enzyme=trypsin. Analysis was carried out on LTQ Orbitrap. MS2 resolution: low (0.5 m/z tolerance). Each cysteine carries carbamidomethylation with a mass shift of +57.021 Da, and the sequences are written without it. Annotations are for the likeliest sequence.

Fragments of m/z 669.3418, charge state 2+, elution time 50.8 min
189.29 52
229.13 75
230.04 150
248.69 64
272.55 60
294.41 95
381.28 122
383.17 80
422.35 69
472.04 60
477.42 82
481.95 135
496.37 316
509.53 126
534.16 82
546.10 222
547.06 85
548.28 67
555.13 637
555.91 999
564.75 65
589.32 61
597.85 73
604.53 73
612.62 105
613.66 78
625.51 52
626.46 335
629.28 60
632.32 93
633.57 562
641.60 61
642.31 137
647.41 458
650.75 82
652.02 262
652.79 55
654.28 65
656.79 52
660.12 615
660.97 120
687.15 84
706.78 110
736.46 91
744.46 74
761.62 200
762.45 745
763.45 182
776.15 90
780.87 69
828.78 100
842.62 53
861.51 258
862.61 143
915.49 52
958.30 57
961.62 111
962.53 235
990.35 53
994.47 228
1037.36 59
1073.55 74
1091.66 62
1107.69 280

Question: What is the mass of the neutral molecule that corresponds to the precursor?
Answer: Subtract 1.00728 from the m/z and multiply the result by 2: 1336.669 Da.

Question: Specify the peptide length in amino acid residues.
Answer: Residue count: 11.

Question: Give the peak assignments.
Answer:
y2 +LR(+6.02)	294.41
y3 +S	381.28
y4 +D	496.37
y5 +H	633.57
y6 +E	762.45
y7 +V	861.51
y8 +T	962.53
y8 2+	481.95
y9 2+ +F	555.13
b2 +LD	229.13
b4 +FT	477.42
y6-H2O	744.46
y9-H2O	1091.66
precursor-H2O 2+	660.12
y6 isotope	763.45
y7 isotope	862.61

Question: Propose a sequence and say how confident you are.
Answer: LDFTVEHDSLR(+6.02), probability 0.99